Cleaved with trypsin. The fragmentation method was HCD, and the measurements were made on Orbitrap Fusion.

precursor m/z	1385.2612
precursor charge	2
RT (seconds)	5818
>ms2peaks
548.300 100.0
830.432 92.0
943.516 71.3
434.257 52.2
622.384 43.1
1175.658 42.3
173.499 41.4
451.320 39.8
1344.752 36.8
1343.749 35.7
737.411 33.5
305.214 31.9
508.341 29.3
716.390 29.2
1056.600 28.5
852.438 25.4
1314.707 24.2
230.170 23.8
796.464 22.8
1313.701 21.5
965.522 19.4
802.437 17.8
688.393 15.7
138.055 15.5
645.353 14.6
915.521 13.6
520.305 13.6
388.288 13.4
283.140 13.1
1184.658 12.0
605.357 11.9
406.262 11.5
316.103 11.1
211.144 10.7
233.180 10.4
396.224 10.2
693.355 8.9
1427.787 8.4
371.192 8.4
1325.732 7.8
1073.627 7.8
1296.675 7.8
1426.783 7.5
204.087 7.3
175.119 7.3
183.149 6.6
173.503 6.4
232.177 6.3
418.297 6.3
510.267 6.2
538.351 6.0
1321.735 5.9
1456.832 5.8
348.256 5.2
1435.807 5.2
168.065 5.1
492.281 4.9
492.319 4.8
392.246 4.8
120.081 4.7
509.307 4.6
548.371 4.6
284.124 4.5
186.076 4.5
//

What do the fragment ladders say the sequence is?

The precursor m/z of 1385.2612 at charge 2+ translates to a neutral mass of 2768.508 Da.

The y-ion series, read from the C-terminus, with a start of 19.018 (water plus a proton):
y1 451.320: +432.302 = K(+304.21)
y2 508.341: +57.021 = G
y3 622.384: +114.043 = N
y4 737.411: +115.027 = D
y5 852.438: +115.027 = D
y6 965.522: +113.084 = L/I
y8 1175.658: +210.136 = a gap that could be L/I + P
y10 1343.749: +168.091 = a gap that could be A + P
y11 1456.832: +113.083 = L/I
From the last y ion to the intact peptide (MH+): 1312.68 = an unread stretch

b ladder, read from the N-terminal end, beginning with a proton (1.007):
b1 434.257: +433.250 = E with the terminal +304.21
b2 548.300: +114.043 = N
b3 645.353: +97.053 = P
b4 716.390: +71.037 = A
b5 830.432: +114.042 = N
b6 943.516: +113.084 = L/I
b7 1056.600: +113.084 = L/I
b8 1184.658: +128.058 = Q
b9 1313.701: +129.043 = E
b10 1426.783: +113.082 = L/I

Result: [+304.2071]-ENPANLLQEL[gap 168.091][gap 210.136]LDDNGK[+304.2071], incomplete where a mass is shown. Any L could be I.

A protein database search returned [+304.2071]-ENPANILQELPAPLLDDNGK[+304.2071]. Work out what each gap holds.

Gap 168.091 -> PA (168.090)
Gap 210.136 -> PL (210.137)
Calculated mass 2768.521 Da; observed 2768.508 Da.

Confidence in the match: 0.99
Ion assignments: y1 at 451.320, y2 at 508.341, y3 at 622.384, y4 at 737.411, y5 at 852.438, y6 at 965.522, y8 at 1175.658, y10 at 1343.749, y11 at 1456.832, b1 at 434.257, b2 at 548.300, b3 at 645.353, b4 at 716.390, b5 at 830.432, b6 at 943.516, b7 at 1056.600, b8 at 1184.658, b9 at 1313.701, b10 at 1426.783, y3-NH3 at 605.357, y10-H2O at 1325.732, b9-NH3 at 1296.675, a1 at 406.262, a2 at 520.305, a4 at 688.393, a5 at 802.437, a6 at 915.521, internal LP-CO at 183.149, internal LP at 211.144, internal NPA at 283.140, internal LQE at 371.192, internal PANI at 396.224, internal PAPLL at 492.319, internal PANIL at 509.307, cleaved tag at 305.214, b9 isotope at 1314.707, y10 isotope at 1344.752, b10 isotope at 1427.787